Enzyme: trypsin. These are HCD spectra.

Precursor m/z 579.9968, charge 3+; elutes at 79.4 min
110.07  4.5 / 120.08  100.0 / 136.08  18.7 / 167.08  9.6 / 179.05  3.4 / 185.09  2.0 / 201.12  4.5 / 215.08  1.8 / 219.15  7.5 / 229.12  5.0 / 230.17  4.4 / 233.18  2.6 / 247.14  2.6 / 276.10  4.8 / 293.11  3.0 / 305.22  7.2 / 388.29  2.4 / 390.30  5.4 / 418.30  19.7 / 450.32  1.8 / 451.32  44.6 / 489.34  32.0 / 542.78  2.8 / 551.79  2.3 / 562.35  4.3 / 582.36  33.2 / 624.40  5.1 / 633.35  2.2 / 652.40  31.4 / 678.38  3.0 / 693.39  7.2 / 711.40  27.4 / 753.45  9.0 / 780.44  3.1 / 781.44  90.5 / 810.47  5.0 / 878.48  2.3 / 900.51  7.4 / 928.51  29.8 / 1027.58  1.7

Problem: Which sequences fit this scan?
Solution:
  (+304.21)-IAYEFVEMK(+304.21) | 0.99

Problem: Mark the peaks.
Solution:
120.08  imm(F)
136.08  imm(Y)
201.12  VE-CO internal
219.15  FV-CO internal
229.12  VE internal
247.14  FV internal
293.11  YE internal
305.22  whole tag
390.30  a1
418.30  b1
451.32  y1
489.34  b2
582.36  y2
624.40  a3
652.40  b3
693.39  y3-H2O
711.40  y3
753.45  a4
781.44  b4
810.47  y4
900.51  a5
928.51  b5
1027.58  b6

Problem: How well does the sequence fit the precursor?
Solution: Referenced to the computed m/z of 579.9962, the error is +1.0 ppm.

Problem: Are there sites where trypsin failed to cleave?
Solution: No, none.

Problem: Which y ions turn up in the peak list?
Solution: y1, y2, y3 and y4.